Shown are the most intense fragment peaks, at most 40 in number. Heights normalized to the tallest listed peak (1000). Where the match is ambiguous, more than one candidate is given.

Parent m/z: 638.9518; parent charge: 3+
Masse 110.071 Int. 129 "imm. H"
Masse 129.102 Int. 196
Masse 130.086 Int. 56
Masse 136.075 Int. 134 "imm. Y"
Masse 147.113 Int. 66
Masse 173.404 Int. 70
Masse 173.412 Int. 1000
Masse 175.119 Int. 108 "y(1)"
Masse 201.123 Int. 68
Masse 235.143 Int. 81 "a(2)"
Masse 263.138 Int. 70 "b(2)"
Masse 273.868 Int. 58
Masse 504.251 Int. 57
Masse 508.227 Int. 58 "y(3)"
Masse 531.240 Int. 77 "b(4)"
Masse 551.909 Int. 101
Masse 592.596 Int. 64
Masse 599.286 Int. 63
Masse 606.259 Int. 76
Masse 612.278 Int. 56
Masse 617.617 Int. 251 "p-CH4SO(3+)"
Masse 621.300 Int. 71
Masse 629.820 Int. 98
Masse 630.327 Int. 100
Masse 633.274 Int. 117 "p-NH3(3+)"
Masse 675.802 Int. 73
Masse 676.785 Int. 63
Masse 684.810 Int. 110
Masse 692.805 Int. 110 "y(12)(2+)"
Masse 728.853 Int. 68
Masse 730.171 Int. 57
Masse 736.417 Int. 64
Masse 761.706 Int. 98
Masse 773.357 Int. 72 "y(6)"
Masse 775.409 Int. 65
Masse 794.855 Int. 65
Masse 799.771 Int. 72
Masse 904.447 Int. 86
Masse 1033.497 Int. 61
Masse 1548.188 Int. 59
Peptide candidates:
1. VYMHPDSPNTGAHWM[Oxidation]R, 90%
Mods: oxidation on M15 | Calculated mass: 1913.8301 Da | Precursor mass error: +1.8 ppm | Intensity explained: 28% | Cleavages seen: 5 of 15 | Protein match: T-box brain protein 1 (TBR1, Q16650) | Protein positions: 286-301

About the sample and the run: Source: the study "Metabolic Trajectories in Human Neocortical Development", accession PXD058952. Sample organism: Homo sapiens. Peptides were generated by digestion with trypsin. Precursors were fragmented using HCD; instrument: Orbitrap Fusion.